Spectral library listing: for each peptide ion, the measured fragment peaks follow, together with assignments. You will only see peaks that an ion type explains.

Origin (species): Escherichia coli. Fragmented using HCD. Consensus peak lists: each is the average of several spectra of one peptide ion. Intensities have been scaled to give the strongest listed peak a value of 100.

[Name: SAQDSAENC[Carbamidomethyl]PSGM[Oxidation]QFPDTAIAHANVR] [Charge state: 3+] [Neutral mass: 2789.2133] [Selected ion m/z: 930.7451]
#MZ, rel. int., ion
274.187, 5, y2
287.135, 8, b3
314.133, 4, internal PDT
331.123, 5, internal QDS
384.152, 4, b4-18
385.131, 8, b4-17
388.232, 6, y3
389.147, 5, internal PSGM[Oxidation]
459.268, 21, y4
489.196, 5, b5
542.220, 4, b6-18
582.810, 22, y11^2
596.328, 25, y5
656.345, 5, y12^2
656.841, 5, y12^2 iso1
667.365, 38, y6
689.270, 4, b7
780.448, 19, y7
803.313, 5, b8
851.487, 12, y8
882.446, 14, y17-64^2
914.448, 35, y17^2
952.537, 24, y9
994.459, 15, y18^2
1067.549, 7, y10
1147.581, 5, y11-17
1148.569, 5, y11-17 iso1
1164.613, 100, y11
1311.681, 16, y12
1439.729, 7, y13
//
Estimated probability: 99%

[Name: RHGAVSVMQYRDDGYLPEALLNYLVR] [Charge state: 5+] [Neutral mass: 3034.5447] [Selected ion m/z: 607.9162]
#MZ, rel. int., ion
211.145, 7, internal LP
213.161, 5, internal LV
227.104, 62, internal PE
274.188, 12, y2
278.115, 3, internal NY
295.662, 5, b6-18^2
298.141, 35, internal PEA
345.195, 5, b7-18^2
387.273, 15, y3
422.228, 6, b4
550.337, 26, y4
590.322, 8, b6-18
594.342, 11, y10^2
647.354, 8, y5-17
664.380, 78, y5
700.846, 5, b12^2
707.401, 8, b7
758.362, 16, b13^2
760.440, 7, y6-17
777.465, 59, y6
786.873, 56, b14^2
859.900, 4, b15-17^2
868.405, 100, b15^2
890.552, 18, y7
916.440, 5, b16-17^2
924.948, 98, b16^2
961.588, 20, y8
1037.995, 17, b18^2
1073.515, 13, b19^2
1090.631, 9, y9
1187.686, 11, y10
//
Estimated probability: 99%

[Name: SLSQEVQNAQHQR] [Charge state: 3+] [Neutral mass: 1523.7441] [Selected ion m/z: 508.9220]
#MZ, rel. int., ion
110.072, 19, imm(H)
112.087, 2, imm(R-17)
158.092, 3, y1-17
173.128, 100, a2
175.119, 19, y1
183.113, 5, b2-18
198.087, 3, internal SQ-18
201.123, 27, b2
211.108, 2, internal EV-18
216.098, 22, internal SQ
228.134, 5, internal VQ
229.118, 3, internal EV
240.098, 2, internal QE-18
243.109, 8, internal QN
258.109, 3, internal QE
288.155, 2, b3
303.177, 10, y2
327.131, 2, internal SQE-18
345.140, 16, internal SQE
377.191, 2, y6^2
432.708, 6, y7-17^2
440.237, 13, y3
444.211, 3, internal SQEV
490.754, 7, y8^2
491.258, 7, y8^2 iso1
546.270, 4, y9-18^2
555.276, 8, y9^2
568.295, 10, y4
610.299, 4, y10-18^2
610.794, 6, y10-17^2
639.332, 10, y5
654.308, 4, y11-17^2
662.821, 14, y11^2
736.350, 3, y6-17
753.375, 18, y6
864.407, 5, y7-17
881.433, 19, y7
980.501, 9, y8
1109.544, 8, y9
//
Estimated probability: 99%

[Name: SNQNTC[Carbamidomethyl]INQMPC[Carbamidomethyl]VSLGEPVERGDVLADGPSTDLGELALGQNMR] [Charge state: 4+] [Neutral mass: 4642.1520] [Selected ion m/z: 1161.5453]
#MZ, rel. int., ion
101.072, 3, imm(Q)
175.119, 11, y1
201.124, 3, internal SL
202.083, 3, b2
230.096, 3, internal PC[Carbamidomethyl]-28
258.091, 9, internal PC[Carbamidomethyl]
306.160, 7, y2
330.141, 3, b3
371.193, 3, internal GELA
401.167, 7, internal PSTD
403.176, 3, y3-17
420.203, 14, y3
444.188, 7, b4
527.222, 3, b5-18
545.232, 7, b5
548.261, 16, y4
588.256, 4, y5-17
605.283, 100, y5
687.252, 3, b6-18
688.238, 3, b6-17
701.340, 3, y6-17
705.263, 4, b6
718.367, 57, y6
772.377, 2, y7-17
789.404, 60, y7
800.333, 4, b7-18
801.322, 7, b7-17
801.402, 4, y15^2
818.346, 7, b7
902.488, 29, y8
915.366, 3, b8-17
932.389, 4, b8
1031.533, 12, y9
1043.422, 7, b9-17
1060.446, 10, b9
1071.530, 3, y10-17
1088.553, 48, y10
1173.478, 5, b10-18
1174.464, 15, b10-17
1191.488, 19, b10
1201.637, 12, y11
1316.663, 9, y12
1355.680, 7, y26^2
1417.710, 4, y13
1448.716, 6, y28^2
1496.731, 4, y29-17^2
1658.818, 6, y16
1726.841, 3, y33^2
//
Estimated probability: 99%